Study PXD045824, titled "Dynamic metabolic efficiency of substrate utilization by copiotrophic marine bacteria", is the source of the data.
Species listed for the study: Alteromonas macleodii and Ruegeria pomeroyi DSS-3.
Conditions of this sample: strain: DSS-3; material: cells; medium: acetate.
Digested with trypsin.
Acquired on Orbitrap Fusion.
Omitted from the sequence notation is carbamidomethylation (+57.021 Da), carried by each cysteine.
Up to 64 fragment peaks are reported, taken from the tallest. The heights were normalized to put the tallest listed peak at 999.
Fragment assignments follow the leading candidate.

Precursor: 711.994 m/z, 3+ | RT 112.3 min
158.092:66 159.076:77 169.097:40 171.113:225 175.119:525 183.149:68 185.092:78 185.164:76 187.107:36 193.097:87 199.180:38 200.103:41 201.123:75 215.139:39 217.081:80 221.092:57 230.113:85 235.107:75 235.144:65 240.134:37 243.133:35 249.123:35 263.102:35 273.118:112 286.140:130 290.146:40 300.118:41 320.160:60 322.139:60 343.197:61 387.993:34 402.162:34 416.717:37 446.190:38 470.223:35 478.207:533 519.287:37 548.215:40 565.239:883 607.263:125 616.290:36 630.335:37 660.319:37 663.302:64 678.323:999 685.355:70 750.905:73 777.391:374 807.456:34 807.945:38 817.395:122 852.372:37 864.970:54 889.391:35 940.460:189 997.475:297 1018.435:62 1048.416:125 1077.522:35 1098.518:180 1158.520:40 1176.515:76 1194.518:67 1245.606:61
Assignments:
678.32: y(6)
565.24: y(5)
478.21: y(4)
175.12: y(1)
777.39: y(7)
997.48: y(9)
171.11: b(2)
940.46: y(8)
1098.52: y(10)
286.14: b(3)
273.12: y(2)-NH3
193.10: int GY-CO
230.11: int TGA
217.08: int DT
159.08: int TG
1176.52: b(13)-H2O
201.12: int LS
1194.52: b(13)
158.09: y(1)-NH3
322.14: int TGY
320.16: int GYV
221.09: int GY
548.22: y(5)-NH3
290.15: y(2)
616.29: b(7)
470.22: b(5)-H2O
249.12: int TF
889.39: b(10)
Suggested sequence: AVDTTGAGDTFTGYVLSGMDR (0.99)
Mods: none
Protein: Ribokinase (rbsK, Q5LWG8)
Protein positions: 231-251
Taxon: Ruegeria pomeroyi
Observed mass: 2132.960 Da
Stretches of unproven order: A1-V2, T4-A7, G8-T10, G18-M19